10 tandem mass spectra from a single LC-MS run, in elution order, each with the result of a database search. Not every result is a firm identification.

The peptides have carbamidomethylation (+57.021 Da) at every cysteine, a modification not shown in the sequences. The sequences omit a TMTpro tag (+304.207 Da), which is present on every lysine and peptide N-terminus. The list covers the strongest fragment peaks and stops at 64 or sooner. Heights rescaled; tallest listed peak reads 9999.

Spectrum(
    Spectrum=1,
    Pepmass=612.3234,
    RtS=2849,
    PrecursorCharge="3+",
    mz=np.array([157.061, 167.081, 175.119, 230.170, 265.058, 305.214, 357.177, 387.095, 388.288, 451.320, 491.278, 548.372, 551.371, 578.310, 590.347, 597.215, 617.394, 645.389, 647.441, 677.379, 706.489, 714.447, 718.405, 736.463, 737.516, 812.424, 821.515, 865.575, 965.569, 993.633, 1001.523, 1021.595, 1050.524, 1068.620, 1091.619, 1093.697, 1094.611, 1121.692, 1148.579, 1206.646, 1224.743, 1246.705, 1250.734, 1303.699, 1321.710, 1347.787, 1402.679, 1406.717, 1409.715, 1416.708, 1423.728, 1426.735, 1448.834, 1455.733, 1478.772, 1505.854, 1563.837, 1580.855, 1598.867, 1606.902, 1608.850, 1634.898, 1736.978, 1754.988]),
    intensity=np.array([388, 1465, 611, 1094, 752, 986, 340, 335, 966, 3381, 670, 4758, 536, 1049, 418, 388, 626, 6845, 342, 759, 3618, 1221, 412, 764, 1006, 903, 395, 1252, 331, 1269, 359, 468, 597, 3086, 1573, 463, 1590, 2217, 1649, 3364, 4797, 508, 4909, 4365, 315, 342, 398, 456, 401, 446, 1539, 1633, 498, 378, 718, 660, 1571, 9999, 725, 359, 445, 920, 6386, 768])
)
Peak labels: 175.12 = y1, 736.46 = y3, 491.28 = b2, 590.35 = b3, 718.41 = b4, 1246.71 = y8-H3PO4, 1001.52 = b7-H3PO4, 305.21 = cleaved tag
ID: GEVQVS[Phospho]DKER
Confidence in the match: tentative
Other possibilities: -

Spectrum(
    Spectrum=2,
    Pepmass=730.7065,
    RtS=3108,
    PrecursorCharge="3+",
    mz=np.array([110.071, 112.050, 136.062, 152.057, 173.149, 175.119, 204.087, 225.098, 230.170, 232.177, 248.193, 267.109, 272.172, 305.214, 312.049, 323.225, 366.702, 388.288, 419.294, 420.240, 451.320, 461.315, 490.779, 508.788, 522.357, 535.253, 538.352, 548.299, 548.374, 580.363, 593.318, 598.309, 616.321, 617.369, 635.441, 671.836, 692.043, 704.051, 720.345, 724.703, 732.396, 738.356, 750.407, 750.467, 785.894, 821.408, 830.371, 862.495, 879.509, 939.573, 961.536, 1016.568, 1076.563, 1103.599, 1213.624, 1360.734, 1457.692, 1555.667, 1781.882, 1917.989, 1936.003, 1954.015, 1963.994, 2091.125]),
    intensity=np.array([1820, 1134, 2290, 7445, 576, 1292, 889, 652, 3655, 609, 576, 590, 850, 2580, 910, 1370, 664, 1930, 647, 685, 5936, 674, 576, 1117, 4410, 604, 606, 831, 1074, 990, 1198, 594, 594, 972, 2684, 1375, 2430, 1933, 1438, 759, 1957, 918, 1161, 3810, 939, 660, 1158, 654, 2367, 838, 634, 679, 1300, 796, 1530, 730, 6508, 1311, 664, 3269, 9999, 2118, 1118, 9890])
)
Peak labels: 451.32 = y1, 522.36 = y2, 635.44 = y3, 750.47 = y4, 879.51 = y5, 1016.57 = y6, 508.79 = y6(2+), 1103.60 = y7, 1360.73 = y10, 461.32 = b1, 830.37 = b4, 1555.67 = b11, 617.37 = b3-H3PO4, 732.40 = b4-H3PO4, 366.70 = b4-H3PO4(2+), 535.25 = b7-H2O(2+), 1076.56 = b8-H3PO4, 1213.62 = b9-H3PO4, 671.84 = b10-H3PO4(2+), 1457.69 = b11-H3PO4, 785.89 = b12-H3PO4(2+), 821.41 = b13-H3PO4(2+), 724.70 = precursor-H2O(3+), 110.07 = Imm-H, 305.21 = cleaved tag
ID: RS[Phospho]SDGSLSHEDLAK
Confidence in the match: leaning
Other possibilities: RSS[Phospho]DGSLSHEDLAK - doubtful
The doubt is over which residue is modified.

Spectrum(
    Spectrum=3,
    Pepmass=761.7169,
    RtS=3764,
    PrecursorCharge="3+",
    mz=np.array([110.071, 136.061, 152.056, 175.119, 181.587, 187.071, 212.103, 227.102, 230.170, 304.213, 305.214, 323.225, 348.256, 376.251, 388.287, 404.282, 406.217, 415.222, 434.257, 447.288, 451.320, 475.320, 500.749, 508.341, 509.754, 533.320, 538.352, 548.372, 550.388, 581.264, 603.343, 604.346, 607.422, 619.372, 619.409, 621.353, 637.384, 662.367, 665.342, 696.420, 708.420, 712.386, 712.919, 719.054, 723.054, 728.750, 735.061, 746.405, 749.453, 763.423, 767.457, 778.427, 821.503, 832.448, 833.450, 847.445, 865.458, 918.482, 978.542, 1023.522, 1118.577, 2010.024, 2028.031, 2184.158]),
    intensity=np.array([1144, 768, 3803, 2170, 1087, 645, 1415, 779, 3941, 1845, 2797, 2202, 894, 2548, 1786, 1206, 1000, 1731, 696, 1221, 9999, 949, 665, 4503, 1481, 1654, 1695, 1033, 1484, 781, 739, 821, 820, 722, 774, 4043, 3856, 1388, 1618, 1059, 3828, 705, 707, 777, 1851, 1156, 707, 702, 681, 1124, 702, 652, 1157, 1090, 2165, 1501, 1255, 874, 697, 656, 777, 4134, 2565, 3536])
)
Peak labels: 451.32 = y1, 508.34 = y2, 637.38 = y3, 708.42 = y4, 821.50 = y5, 404.28 = b1, 533.32 = b2, 865.46 = b6, 1023.52 = b8, 619.37 = y3-H2O, 746.41 = b5-H2O, 847.45 = b6-H2O, 918.48 = b7-H2O, 305.21 = cleaved tag
ID: VEGSSTASS[Phospho]GSQLAEGK
Confidence in the match: tentative
Other possibilities: VEGSSTASSGS[Phospho]QLAEGK - doubtful; VEGSSTAS[Phospho]SGSQLAEGK - doubtful
The doubt is over which residue is modified.

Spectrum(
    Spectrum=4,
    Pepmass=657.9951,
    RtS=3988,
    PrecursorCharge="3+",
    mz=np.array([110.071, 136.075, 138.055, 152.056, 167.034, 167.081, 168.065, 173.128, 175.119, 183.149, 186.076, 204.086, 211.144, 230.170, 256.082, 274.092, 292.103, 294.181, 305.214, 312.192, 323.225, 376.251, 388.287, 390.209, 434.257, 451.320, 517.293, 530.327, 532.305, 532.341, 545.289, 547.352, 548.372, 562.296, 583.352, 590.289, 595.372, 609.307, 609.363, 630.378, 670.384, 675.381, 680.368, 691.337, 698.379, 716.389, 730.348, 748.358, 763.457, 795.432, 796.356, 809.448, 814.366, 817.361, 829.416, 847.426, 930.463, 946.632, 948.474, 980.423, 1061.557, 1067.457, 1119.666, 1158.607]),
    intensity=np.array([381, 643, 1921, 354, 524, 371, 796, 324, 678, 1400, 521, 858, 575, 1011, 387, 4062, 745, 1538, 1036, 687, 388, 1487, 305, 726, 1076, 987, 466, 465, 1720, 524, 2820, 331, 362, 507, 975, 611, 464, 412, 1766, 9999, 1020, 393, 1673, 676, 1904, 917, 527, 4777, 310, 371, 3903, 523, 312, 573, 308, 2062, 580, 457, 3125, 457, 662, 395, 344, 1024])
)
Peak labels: 175.12 = y1, 390.21 = y3, 590.29 = y5, 691.34 = y6, 748.36 = y7, 847.43 = y8, 948.47 = y9, 1061.56 = y10, 1158.61 = y11, 376.25 = b1, 814.37 = b5, 730.35 = y7-H2O, 829.42 = y8-H2O, 930.46 = y9-H2O, 532.31 = b3-H3PO4, 716.39 = b5-H3PO4, 796.36 = b5-H2O, 294.18 = internal PLT-H2O, 312.19 = internal PLT, 305.21 = cleaved tag
ID: ASS[Phospho]PSPLTVGTAESQR
Confidence in the match: fairly confident
Other possibilities: AS[Phospho]SPSPLTVGTAESQR - doubtful
The doubt is over which residue is modified.
Precursor error: -0.0 ppm

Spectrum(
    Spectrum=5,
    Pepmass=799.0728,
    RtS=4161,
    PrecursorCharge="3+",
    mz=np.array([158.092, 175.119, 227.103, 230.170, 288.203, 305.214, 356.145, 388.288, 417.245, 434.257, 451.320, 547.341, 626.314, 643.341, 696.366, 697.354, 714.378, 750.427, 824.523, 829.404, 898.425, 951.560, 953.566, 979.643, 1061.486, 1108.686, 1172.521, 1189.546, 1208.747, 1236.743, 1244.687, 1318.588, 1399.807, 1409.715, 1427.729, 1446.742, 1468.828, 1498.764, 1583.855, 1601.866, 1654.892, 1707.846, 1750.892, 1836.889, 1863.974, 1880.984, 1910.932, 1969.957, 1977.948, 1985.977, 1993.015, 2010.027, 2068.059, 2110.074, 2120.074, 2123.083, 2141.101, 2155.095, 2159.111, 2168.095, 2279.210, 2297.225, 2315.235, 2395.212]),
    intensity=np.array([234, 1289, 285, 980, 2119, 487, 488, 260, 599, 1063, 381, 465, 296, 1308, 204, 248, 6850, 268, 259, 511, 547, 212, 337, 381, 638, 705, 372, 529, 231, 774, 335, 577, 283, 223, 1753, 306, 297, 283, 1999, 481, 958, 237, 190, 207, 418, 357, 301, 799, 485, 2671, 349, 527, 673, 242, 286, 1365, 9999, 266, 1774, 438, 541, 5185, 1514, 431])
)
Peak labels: 175.12 = y1, 288.20 = y2, 417.25 = y3, 643.34 = y5, 714.38 = y6, 829.40 = y7, 434.26 = b1, 547.34 = b2, 979.64 = b3, 1108.69 = b4, 1236.74 = b5, 1399.81 = b6, 158.09 = y1-NH3, 626.31 = y5-NH3, 696.37 = y6-H2O, 697.35 = y6-NH3, 898.43 = y8-H3PO4, 1061.49 = y9-H3PO4, 1189.55 = y10-H3PO4, 1318.59 = y11-H3PO4, 1750.89 = y12-H3PO4, 1863.97 = y13-H3PO4, 1468.83 = b7-H3PO4, 1583.86 = b8-H3PO4, 1654.89 = b9-H3PO4, 1880.98 = b11-H3PO4, 2010.03 = b12-H3PO4, 1208.75 = a5, 2395.21 = precursor, 227.10 = internal PE, 356.15 = internal PEE, 305.21 = cleaved tag
ID: ELKEQYS[Phospho]DAPEEIR
Confidence in the match: confident
Other possibilities: -
Precursor error: +0.0 ppm

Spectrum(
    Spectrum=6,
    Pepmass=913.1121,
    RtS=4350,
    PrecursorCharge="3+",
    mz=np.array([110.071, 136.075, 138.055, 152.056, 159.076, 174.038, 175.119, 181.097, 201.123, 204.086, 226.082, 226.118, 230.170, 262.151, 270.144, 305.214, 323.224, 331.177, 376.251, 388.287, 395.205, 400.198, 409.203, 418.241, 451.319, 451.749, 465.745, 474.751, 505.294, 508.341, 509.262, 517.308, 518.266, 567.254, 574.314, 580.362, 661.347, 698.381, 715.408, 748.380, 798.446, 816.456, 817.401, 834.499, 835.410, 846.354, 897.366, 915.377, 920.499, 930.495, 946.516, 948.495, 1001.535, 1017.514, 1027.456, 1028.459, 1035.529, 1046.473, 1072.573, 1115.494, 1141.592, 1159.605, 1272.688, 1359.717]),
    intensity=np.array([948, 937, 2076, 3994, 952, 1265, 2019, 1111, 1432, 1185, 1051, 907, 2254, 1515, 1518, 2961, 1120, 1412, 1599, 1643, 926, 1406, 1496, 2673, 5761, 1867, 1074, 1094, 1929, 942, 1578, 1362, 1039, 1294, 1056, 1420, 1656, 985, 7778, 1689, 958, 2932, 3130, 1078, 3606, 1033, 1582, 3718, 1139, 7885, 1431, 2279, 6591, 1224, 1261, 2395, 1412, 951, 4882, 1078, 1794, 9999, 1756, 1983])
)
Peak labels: 175.12 = y1, 262.15 = y2, 418.24 = y4, 517.31 = y5, 715.41 = y7, 816.46 = y8, 930.50 = y9, 1001.54 = y10, 1072.57 = y11, 1159.61 = y12, 1272.69 = y13, 1359.72 = y14, 376.25 = b1, 505.29 = b2, 846.35 = b5, 1046.47 = b7, 698.38 = y7-NH3, 798.45 = y8-H2O, 1141.59 = y12-H2O, 574.31 = b3-H3PO4, 661.35 = b4-H3PO4, 748.38 = b5-H3PO4, 835.41 = b6-H3PO4, 915.38 = b6-H2O, 948.50 = b7-H3PO4, 1028.46 = b7-H2O, 1035.53 = b8-H3PO4, 1115.49 = b8-H2O, 159.08 = internal SA, 201.12 = internal SI, 305.21 = cleaved tag
ID: AES[Phospho]SSSISSSASLSAANTPTVGVSR
Confidence in the match: fairly confident
Other possibilities: AESS[Phospho]SSISSSASLSAANTPTVGVSR - doubtful
The doubt is over which residue is modified.
Precursor error: +0.2 ppm

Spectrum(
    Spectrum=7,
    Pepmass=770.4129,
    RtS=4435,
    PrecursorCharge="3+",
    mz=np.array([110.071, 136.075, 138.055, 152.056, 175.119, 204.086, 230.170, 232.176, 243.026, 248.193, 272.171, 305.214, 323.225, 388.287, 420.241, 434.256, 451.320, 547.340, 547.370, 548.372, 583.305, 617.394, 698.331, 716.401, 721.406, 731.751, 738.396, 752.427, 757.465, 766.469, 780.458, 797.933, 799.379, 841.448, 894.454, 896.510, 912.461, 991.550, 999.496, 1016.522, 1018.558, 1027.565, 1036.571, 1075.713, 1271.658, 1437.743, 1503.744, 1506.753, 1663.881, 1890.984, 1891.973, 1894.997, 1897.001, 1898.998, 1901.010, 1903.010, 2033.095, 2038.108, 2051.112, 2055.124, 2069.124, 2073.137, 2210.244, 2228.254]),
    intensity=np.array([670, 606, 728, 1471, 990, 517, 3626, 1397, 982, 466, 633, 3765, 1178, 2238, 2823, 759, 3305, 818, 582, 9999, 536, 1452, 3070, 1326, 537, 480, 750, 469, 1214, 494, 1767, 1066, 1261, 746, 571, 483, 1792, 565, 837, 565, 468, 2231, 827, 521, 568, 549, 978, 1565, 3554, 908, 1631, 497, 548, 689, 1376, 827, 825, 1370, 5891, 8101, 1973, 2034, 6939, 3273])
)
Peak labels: 451.32 = y1, 548.37 = y2, 420.24 = b1, 583.31 = b2, 698.33 = b3, 799.38 = b4, 912.46 = b5, 999.50 = b6, 716.40 = b7(2+), 797.93 = b8(2+), 617.39 = y3-H3PO4, 780.46 = y4-H3PO4, 757.47 = y8-H3PO4(2+), 896.51 = y10-H3PO4(2+), 894.45 = b5-H2O, 1663.88 = b9-H3PO4, 136.08 = Imm-Y, 305.21 = cleaved tag
ID: DYDTLSKYS[Phospho]PK
Confidence in the match: confident
Other possibilities: -
Precursor error: -0.2 ppm

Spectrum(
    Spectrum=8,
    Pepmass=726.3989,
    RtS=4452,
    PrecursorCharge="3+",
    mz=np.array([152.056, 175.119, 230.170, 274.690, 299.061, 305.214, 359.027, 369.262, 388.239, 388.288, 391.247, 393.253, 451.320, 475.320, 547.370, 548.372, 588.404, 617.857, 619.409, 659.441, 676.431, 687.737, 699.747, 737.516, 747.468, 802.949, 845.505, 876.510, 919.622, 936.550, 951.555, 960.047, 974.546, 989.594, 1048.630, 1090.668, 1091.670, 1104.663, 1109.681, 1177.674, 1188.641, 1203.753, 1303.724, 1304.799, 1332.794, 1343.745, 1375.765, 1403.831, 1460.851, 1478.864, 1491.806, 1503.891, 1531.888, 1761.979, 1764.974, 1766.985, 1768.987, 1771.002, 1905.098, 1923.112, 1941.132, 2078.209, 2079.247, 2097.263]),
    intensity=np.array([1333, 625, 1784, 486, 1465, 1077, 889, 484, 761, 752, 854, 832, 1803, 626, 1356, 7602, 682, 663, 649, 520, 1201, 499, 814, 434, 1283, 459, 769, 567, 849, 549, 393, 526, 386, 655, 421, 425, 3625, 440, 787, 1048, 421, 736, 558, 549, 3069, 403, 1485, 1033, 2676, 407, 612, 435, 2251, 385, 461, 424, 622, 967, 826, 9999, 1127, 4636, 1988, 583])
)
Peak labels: 175.12 = y1, 475.32 = b2, 588.40 = b3, 659.44 = b4, 845.51 = b6, 974.55 = b7, 617.86 = y9-H3PO4(2+), 1491.81 = y12-H3PO4, 802.95 = y13-H3PO4(2+), 1905.10 = b14-H3PO4, 305.21 = cleaved tag
ID: GILAADES[Phospho]TGSIAKR
Confidence in the match: doubtful
Other possibilities: GILAADESTGS[Phospho]IAKR - doubtful; GILAADEST[Phospho]GSIAKR - doubtful
The doubt is over which residue is modified.

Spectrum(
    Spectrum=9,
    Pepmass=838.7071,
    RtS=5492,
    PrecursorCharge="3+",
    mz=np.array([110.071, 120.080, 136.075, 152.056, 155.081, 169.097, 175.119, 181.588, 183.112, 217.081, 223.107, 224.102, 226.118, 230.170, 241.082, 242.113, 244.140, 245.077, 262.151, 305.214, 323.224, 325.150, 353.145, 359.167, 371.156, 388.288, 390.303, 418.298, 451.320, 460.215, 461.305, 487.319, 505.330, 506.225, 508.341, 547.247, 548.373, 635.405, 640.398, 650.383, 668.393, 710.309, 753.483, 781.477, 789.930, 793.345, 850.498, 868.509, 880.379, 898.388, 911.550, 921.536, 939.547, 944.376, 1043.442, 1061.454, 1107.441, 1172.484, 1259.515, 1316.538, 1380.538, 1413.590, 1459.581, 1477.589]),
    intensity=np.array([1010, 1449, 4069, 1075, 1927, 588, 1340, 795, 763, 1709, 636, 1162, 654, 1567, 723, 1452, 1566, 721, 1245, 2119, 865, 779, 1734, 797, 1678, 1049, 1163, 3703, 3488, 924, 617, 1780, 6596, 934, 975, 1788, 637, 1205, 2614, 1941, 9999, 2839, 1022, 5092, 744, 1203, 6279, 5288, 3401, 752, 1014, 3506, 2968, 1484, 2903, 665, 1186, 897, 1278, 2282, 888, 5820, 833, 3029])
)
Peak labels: 175.12 = y1, 418.30 = b1, 505.33 = b2, 668.39 = b3, 781.48 = b4, 868.51 = b5, 939.55 = b6, 244.14 = y2-H3PO4, 359.17 = y3-H3PO4, 460.22 = y4-H3PO4, 547.25 = y5-H3PO4, 710.31 = y6-H3PO4, 944.38 = y8-H3PO4, 1107.44 = y9-H3PO4, 1380.54 = y12-H3PO4, 1477.59 = y13-H3PO4, 487.32 = b2-H2O, 650.38 = b3-H2O, 850.50 = b5-H2O, 921.54 = b6-H2O, 390.30 = a1, 640.40 = a3, 753.48 = a4, 911.55 = a6, 155.08 = internal PG, 169.10 = internal AP, 217.08 = internal SE, 224.10 = internal PGS-H2O, 226.12 = internal APG, 242.11 = internal PGS, 371.16 = internal PGSE, 136.08 = Imm-Y, 305.21 = cleaved tag
ID: LSYLSAPGSEYSM[Oxidation]YSTDS[Phospho]R
Confidence in the match: leaning
Other possibilities: LSYLSAPGSEYSM[Oxidation]YST[Phospho]DSR - doubtful
The doubt is over which residue is modified.

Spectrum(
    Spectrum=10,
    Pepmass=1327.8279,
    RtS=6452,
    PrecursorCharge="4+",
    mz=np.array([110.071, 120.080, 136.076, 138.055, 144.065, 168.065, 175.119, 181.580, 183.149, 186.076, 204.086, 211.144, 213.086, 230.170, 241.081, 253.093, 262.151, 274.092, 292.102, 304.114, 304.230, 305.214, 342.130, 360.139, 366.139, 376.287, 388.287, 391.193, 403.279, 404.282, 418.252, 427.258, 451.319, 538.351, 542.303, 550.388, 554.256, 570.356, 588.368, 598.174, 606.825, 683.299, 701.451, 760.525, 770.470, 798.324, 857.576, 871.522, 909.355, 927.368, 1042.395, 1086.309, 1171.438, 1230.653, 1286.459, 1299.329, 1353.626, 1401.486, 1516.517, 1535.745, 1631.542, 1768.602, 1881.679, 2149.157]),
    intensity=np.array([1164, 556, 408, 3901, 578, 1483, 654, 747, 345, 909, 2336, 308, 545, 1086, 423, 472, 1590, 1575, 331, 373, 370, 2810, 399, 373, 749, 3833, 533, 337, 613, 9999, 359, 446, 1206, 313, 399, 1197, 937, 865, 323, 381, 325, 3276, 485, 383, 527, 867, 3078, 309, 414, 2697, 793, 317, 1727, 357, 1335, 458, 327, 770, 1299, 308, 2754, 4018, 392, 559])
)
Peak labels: 175.12 = y1, 262.15 = y2, 391.19 = y3, 554.26 = y4, 683.30 = y5, 798.32 = y6, 927.37 = y7, 1042.40 = y8, 1171.44 = y9, 1286.46 = y10, 1401.49 = y11, 1516.52 = y12, 1631.54 = y13, 1768.60 = y14, 1881.68 = y15, 404.28 = b1, 588.37 = b3, 701.45 = b4, 909.36 = y7-H2O, 570.36 = b3-H2O, 770.47 = b5-H3PO4, 871.52 = b6-H3PO4, 1230.65 = b9-H3PO4, 2149.16 = b14-H3PO4, 376.29 = a1, 253.09 = internal HD, 304.11 = internal TSD, 342.13 = internal ETE-H2O, 360.14 = internal ETE, 110.07 = Imm-H, 120.08 = Imm-F, 136.08 = Imm-Y, 305.21 = cleaved tag
ID: VPSIS[Phospho]TETEEEEVKEEETETSDLFLHDDDDEDEDEYESR
Confidence in the match: leaning
Other possibilities: VPSIST[Phospho]ETEEEEVKEEETETSDLFLHDDDDEDEDEYESR - doubtful; VPSISTET[Phospho]EEEEVKEEETETSDLFLHDDDDEDEDEYESR - doubtful; VPSISTETEEEEVKEEETETS[Phospho]DLFLHDDDDEDEDEYESR - doubtful
The doubt is over which residue is modified.

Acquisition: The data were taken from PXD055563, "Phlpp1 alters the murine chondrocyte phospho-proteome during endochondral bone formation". The sample material stems from Mus musculus. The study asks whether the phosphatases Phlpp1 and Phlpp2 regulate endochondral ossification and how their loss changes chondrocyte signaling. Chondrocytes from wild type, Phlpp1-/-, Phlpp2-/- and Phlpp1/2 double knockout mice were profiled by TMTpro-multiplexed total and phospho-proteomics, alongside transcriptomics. Recorded for this sample: material: chondrocytes; extract: phosphopeptide enriched (Fe-NTA); fraction: 02. Peptides were produced with trypsin as the protease. Mass spectrometer used: Orbitrap Fusion Lumos.